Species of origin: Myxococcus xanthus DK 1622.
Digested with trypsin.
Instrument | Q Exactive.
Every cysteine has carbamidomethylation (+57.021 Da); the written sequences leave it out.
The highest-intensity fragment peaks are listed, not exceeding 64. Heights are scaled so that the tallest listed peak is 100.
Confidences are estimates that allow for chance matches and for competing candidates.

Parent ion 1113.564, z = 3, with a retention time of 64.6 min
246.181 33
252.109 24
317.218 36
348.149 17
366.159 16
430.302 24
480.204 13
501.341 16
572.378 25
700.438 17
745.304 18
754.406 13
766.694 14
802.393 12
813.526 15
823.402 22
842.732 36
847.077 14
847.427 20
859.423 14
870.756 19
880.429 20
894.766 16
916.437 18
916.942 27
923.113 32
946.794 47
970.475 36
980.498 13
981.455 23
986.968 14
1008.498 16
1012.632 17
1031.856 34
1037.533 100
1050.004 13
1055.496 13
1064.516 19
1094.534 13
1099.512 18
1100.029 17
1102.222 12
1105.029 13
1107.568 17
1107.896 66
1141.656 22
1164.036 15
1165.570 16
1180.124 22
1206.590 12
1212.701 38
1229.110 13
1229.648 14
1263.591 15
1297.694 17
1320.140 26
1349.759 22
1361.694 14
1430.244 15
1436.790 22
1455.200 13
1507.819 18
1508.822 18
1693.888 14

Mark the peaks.
246.181 = y2; 252.109 = int HN; 317.218 = y3; 348.149 = b3-H2O; 366.159 = b3; 430.302 = y4; 480.204 = b4; 501.341 = y5; 572.378 = y6; 700.438 = y7; 754.406 = y15(2+); 813.526 = y8; 823.402 = b14(2+); 916.437 = b16(2+); 916.942 = b16(2+) iso1; 980.498 = y19(2+); 981.455 = b8; 986.968 = b18-NH3(2+); 1012.632 = y10; 1037.533 = y29(3+); 1055.496 = b19-NH3(2+); 1094.534 = b9; 1099.512 = b20(2+); 1107.568 = precursor-H2O(3+); 1107.896 = precursor-NH3(3+); 1141.656 = y11; 1164.036 = b21(2+); 1165.570 = b10; 1212.701 = y12; 1263.591 = b23(2+); 1297.694 = y25(2+); 1320.140 = b24(2+); 1349.759 = y13; 1430.244 = y27(2+); 1436.790 = y14; 1455.200 = b27(2+); 1507.819 = y15; 1508.822 = y15 iso1; 1693.888 = y17

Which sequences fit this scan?
1. MPHNHQHVLATLHEADASHAEQAIQAALAVK (confidence 99%)